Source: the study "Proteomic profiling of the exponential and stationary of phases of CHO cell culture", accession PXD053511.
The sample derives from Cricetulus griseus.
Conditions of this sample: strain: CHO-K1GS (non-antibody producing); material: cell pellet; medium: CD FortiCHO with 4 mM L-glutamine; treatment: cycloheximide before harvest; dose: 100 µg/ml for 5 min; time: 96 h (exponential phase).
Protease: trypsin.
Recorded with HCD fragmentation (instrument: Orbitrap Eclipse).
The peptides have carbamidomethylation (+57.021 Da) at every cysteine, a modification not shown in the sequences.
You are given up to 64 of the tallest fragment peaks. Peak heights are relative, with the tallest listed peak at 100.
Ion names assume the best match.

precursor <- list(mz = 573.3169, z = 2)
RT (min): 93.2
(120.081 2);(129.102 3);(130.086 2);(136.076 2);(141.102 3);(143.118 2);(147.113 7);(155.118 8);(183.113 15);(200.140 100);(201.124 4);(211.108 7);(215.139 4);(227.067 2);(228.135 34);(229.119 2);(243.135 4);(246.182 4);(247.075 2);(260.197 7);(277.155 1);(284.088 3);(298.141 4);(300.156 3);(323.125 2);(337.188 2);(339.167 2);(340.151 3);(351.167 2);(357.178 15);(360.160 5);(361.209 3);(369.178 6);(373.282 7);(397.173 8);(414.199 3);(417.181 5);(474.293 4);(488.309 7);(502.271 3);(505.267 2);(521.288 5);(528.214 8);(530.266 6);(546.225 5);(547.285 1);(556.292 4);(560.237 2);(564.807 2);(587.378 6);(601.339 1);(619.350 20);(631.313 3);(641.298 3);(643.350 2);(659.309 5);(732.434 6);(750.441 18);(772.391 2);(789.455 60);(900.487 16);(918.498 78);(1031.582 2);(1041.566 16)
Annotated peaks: y1 147.113 | y2 260.197 | y3 373.282 | y4 488.309 | y5 619.350 | y6 732.434 | y7 789.455 | y8 918.498 | y9 1031.582 | b2 228.135 | b3 357.178 | b4 414.199 | y1-H2O 129.102 | y1-NH3 130.086 | y5-H2O 601.339 | y8-H2O 900.487 | b2-NH3 211.108 | b3-H2O 339.167 | b3-NH3 340.151 | b4-NH3 397.173 | b6-NH3 641.298 | a2 200.140 | p-NH3++ 564.807 | DI-CO internal 201.124 | LE-CO internal 215.139 | DI internal 229.119 | LE internal 243.135 | MD internal 247.075 | LEG internal 300.156 | IMD internal 360.160 | GIMD internal 417.181
Candidate sequences:
* NLEGIMDILK (very strong, 99%)
Elemental formula: C50H88N12O16S | Mass error: +2.7 ppm | Share of listed intensity explained: 73% | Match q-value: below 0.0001 | Protein's organism: Cricetulus griseus | Neutral mass: 1144.619 Da